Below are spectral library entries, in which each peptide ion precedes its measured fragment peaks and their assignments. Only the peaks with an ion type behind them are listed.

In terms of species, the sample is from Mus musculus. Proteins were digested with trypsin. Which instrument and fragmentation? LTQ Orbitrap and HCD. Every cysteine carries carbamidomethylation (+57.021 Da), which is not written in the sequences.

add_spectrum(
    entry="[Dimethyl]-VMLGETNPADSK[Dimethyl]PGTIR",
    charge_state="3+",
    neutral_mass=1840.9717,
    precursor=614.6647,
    ions={1069.602: (100, "y10"), 786.482: (77, "y7"), 393.746: (68, "y7++"), 543.324: (54, "y5"), 535.306: (43, "y10++"), 857.942: (43, "y16++"), 175.119: (31, "y1"), 217.136: (28, "internal ML-CO"), 1183.639: (23, "y11"), 1284.687: (19, "y12"), 901.510: (18, "y8"), 1470.750: (15, "y14"), 245.130: (13, "internal ML"), 642.851: (13, "y12++"), 592.325: (10, "y11++"), 792.421: (10, "y15++"), 735.873: (10, "y14++"), 972.546: (10, "y9"), 849.430: (9, "y16-NH3++"), 259.148: (8, "b2"), 302.153: (8, "internal MLG"), 526.294: (8, "y5-NH3"), 848.940: (6, "y16-H2O++")}
)
Estimated probability: 90%

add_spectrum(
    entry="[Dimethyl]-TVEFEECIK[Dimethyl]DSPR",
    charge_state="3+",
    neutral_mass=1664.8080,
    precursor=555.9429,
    ions={768.872: (100, "y12++"), 359.204: (84, "y3"), 654.817: (55, "y10++"), 719.339: (48, "y11++"), 175.119: (39, "y1"), 229.118: (34, "internal VE"), 1032.518: (27, "y8"), 201.124: (26, "internal VE-CO"), 120.081: (24, "Imm-F"), 1308.622: (24, "y10"), 903.474: (24, "y7"), 201.160: (24, "a2"), 630.357: (23, "y5"), 516.762: (23, "y8++"), 1161.558: (23, "y9"), 710.335: (21, "y11-H2O++"), 581.282: (21, "y9++"), 452.240: (20, "y7++"), 249.124: (19, "internal EF-CO"), 474.229: (19, "y4"), 272.171: (15, "y2"), 277.118: (15, "internal EF"), 743.447: (13, "y6"), 255.146: (10, "y2-NH3"), 549.937: (10, "parent-H2O+++")}
)
Estimated probability: 90%

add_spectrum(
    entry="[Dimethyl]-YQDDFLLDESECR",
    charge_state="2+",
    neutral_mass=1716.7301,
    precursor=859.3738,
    ions={164.107: (100, "a1"), 175.119: (15, "y1"), 680.268: (13, "y5"), 1526.644: (11, "y12"), 1509.615: (8, "y12-NH3"), 1168.534: (6, "y9"), 335.154: (6, "y2"), 551.225: (5, "y4"), 328.114: (4, "internal ESE-H2O"), 1508.646: (3, "y12-H2O"), 1398.581: (3, "y11"), 227.066: (3, "internal DE-H2O"), 1021.473: (3, "y8"), 158.091: (2, "y1-NH3"), 908.381: (2, "y7"), 662.259: (2, "y5-H2O"), 318.123: (2, "y2-NH3"), 245.077: (2, "internal DE"), 120.080: (2, "Imm-F"), 795.299: (2, "y6"), 346.124: (2, "internal ESE")}
)
Estimated probability: 90%